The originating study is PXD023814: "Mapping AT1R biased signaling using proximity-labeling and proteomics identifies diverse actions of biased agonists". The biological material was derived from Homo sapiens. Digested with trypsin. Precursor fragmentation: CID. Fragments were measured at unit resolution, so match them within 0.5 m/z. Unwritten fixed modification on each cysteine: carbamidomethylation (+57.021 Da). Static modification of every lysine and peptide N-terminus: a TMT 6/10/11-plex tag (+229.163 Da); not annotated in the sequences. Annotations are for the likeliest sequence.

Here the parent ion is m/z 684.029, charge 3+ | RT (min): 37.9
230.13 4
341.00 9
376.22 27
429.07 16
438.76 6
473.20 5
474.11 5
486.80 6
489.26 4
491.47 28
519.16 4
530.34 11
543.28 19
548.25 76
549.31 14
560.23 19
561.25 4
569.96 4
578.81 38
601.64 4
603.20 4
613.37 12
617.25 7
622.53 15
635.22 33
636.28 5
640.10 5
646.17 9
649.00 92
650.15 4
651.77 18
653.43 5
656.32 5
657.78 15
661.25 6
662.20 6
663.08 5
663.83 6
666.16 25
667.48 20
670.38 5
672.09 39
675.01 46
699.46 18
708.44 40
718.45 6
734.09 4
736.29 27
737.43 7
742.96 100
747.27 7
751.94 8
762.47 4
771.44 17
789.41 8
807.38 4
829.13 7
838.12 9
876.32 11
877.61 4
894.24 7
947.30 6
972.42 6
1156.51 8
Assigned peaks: y1 at 376.22, y2-H2O at 473.20, y2 at 491.47, y3-H2O at 530.34, b8^2 or b3-NH3 at 543.28, y3 at 548.25, y3 M+1 at 549.31, b3 at 560.23, b3 M+1 at 561.25, b9^2 at 578.81, b10-H2O^2 at 613.37, y4-H2O at 617.25, b10^2 at 622.53, y4 at 635.22, y4 M+1 at 636.28, b11-H2O^2 at 649.00, b11^2 at 657.78, b12-H2O^2 at 699.46, b12^2 at 708.44, y5 at 736.29, y5 M+1 at 737.43, b13-H2O^2 at 742.96, b13^2 at 751.94, b14-H2O^2 at 771.44, y6-H2O at 789.41, y6 at 807.38, b15^2 at 838.12, y7-H2O at 876.32, b7 at 972.42, b9 at 1156.51
Putative IDs:
1) DSQPSLDLASATSGDK, probability 99%
Modified residues: only the fixed ones
Theoretical neutral mass: 2049.0632 Da
Intensity explained: 68%
Bonds covered: 9 of 15
Taxon: Homo sapiens
Measured neutral mass: 2049.065 Da
Order not shown by the fragments: D1-Q3, P4-D7, L8-A9